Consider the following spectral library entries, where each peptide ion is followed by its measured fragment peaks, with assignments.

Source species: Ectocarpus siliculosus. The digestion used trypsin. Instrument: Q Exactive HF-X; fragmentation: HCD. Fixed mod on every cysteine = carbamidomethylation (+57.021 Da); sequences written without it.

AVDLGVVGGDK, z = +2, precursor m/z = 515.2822
(72.08;40.1) = imm. V
(74.06;7.2)
(81.07;9.0)
(84.05;13.5)
(84.08;50.0) = imm. K-NH3
(86.10;100.0) = imm. L/I
(88.04;10.3) = imm. D
(102.06;20.0)
(110.07;24.6)
(120.08;60.1)
(123.12;47.1)
(129.10;89.6) = y1-H2O
(130.09;9.8) = y1-NH3
(131.08;10.5)
(134.99;10.8)
(136.08;21.9)
(143.10;9.4)
(143.12;56.5) = a2
(145.06;9.0)
(147.11;17.7) = y1
(150.99;9.3)
(157.13;17.5)
(171.11;26.9) = b2
(173.13;11.2)
(175.12;22.4)
(183.11;7.1)
(184.13;11.0)
(184.17;12.6)
(185.13;7.2)
(201.12;36.8)
(202.11;51.5)
(210.03;9.8)
(215.59;8.9)
(216.12;30.6)
(229.12;7.1)
(284.19;16.3)
(284.68;29.6)
(286.14;23.0) = b3
(304.02;8.2)
(334.73;20.0)
(335.23;28.3)
(357.21;7.1)
(360.16;11.2)
(369.19;19.8)
(376.19;11.6) = y4
(385.19;14.9)
(407.25;10.5)
(407.75;17.9)
(426.28;8.6)
(448.20;8.4)
(450.69;7.8)
(455.24;7.3)
(464.77;16.0)
(475.25;10.5) = y5
(480.20;11.8)
(485.29;12.2)
(494.21;7.6)
(504.27;16.4)
(532.26;13.8)
(542.27;14.4)
(631.34;17.1) = y7
(724.27;7.9)
(859.46;15.8) = y9
(882.35;11.0)
Est. probability: 0.99

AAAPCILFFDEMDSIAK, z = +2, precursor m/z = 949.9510
(136.06;21.8)
(136.08;64.3)
(143.08;38.2) = b2
(147.11;18.5) = y1
(152.06;20.9)
(159.09;48.0)
(169.10;16.3)
(173.13;15.2)
(175.12;36.2)
(197.13;16.8)
(203.12;61.3)
(212.10;16.0)
(214.12;22.4) = b3
(218.15;21.2) = y2
(221.13;15.7)
(226.12;21.2)
(227.10;15.0)
(230.10;24.2)
(231.12;45.6)
(244.17;15.1)
(249.12;19.5)
(249.16;24.2)
(258.09;91.8)
(280.17;19.3)
(302.27;58.7)
(329.13;16.6) = APC internal
(339.20;16.1)
(371.17;100.0) = PCI internal
(378.18;16.2)
(389.18;15.7)
(418.27;17.8) = y4
(484.26;27.4) = PCIL internal
(539.33;23.8)
(631.33;14.4) = PCILF internal
(658.36;19.8)
(697.36;25.7) = b7
(773.39;18.5)
(793.37;23.2) = y7
(843.40;42.7) = y14(2+)
(863.00;30.7)
(886.43;16.9)
(887.41;18.8)
(890.43;15.5)
(891.44;16.0)
(898.53;22.2)
(908.40;33.1) = y8
(921.44;18.1)
(944.46;16.2)
(978.48;14.4)
(1006.50;18.5)
(1055.47;72.1) = y9
(1056.46;29.9)
(1067.54;15.1)
(1202.54;84.9) = y10
(1204.54;21.0)
(1230.60;22.8)
(1315.62;78.5) = y11
(1317.64;25.3)
(1332.82;20.7)
(1428.70;31.2) = y12
(1429.73;15.2)
(1532.75;17.9)
(1533.75;24.4)
(1685.74;17.8)
Est. probability: 0.99

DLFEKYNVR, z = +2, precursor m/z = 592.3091
(84.04;5.6) = imm. E-H2O
(84.08;13.1) = imm. K-NH3
(86.10;48.1) = imm. L/I
(101.07;3.0)
(102.06;7.6) = imm. E
(110.07;11.2)
(116.07;7.3)
(120.08;90.5) = imm. F
(129.10;50.9)
(130.09;3.8)
(131.08;3.2)
(133.04;3.0)
(136.08;35.0) = imm. Y
(143.12;5.9)
(147.11;5.7)
(159.08;4.6)
(171.11;3.6)
(173.13;22.7)
(175.12;25.2) = y1
(183.11;4.6)
(187.14;3.4)
(201.12;100.0) = a2
(207.11;11.1)
(215.13;5.3)
(229.12;51.6) = b2
(233.13;4.5)
(233.17;6.3)
(237.12;3.7)
(240.13;14.0) = EK-H2O internal
(249.12;11.7) = FE-CO internal
(249.16;4.6)
(258.15;3.5) = EK internal
(274.19;5.3) = y2
(277.12;12.9) = FE internal
(278.12;3.5)
(285.01;4.7)
(299.06;3.2)
(299.14;5.4)
(331.17;4.8)
(332.14;6.7)
(340.20;13.4) = y5(2+)
(355.07;22.0)
(374.25;6.3)
(376.19;12.6) = b3
(388.23;12.3) = y3
(395.71;11.2) = y6-H2O(2+)
(404.72;6.9) = y6(2+)
(437.25;3.2)
(460.24;4.2)
(478.25;56.5) = y7(2+)
(534.80;14.6) = y8(2+)
(539.79;4.7)
(551.29;46.3) = y4
(567.29;3.8)
(583.30;6.1) = p-H2O(2+)
(583.80;8.8) = p-NH3(2+)
(584.30;3.7)
(585.29;4.6)
(679.39;47.0) = y5
(750.88;3.2)
(790.42;3.9) = y6-H2O
(791.40;4.0) = y6-NH3
(808.43;51.9) = y6
(955.50;40.2) = y7
Est. probability: 0.99